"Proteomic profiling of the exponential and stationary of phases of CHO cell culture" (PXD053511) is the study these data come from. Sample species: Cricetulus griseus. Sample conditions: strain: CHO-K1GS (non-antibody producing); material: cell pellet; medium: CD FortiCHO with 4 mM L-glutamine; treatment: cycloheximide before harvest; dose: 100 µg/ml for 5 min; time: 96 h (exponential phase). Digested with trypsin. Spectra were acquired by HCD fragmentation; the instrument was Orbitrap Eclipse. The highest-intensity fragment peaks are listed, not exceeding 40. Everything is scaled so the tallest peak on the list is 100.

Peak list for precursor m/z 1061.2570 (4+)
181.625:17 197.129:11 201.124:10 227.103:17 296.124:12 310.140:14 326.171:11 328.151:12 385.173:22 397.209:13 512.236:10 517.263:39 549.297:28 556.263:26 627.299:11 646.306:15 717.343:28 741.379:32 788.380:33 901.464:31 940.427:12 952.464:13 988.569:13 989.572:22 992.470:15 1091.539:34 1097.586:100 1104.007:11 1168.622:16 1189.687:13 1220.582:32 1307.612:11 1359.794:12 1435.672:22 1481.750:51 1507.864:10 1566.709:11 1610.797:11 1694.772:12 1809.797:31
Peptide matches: {"DLESLRDYVESQMQDPEVAPETVEPSEAPVLAAEPTGDK": "90%"}
Formula: C181H285N45O70S | Calculated monoisotopic mass: 4240.9846 Da | Precursor error: +3.4 ppm | Intensity explained: 82% | Neutral mass: 4240.999 Da | Order not fixed by the main ion series: D1-Y8, P16-V23, P25-E27, P29-V30, P35-K39
Annotated peaks: 1097.586 y11, 1481.750 y15, 517.263 y5, 1091.539 b9, 788.380 y8, 741.379 y15^2, 1220.582 b10, 901.464 y9, 1809.797 b15, 717.343 y7, 549.297 y11^2, 556.263 int PETVE, 385.173 int PSEA, 1435.672 b12, 227.103 int PE, 1168.622 y12, 992.470 b8, 646.306 y6, 310.140 int PET-H2O, 397.209 int PEVA, 1694.772 b14, 328.151 int PET, 1566.709 b13, 1610.797 y16, 197.129 int PV, 326.171 int PEV, 1307.612 b11, 201.124 a2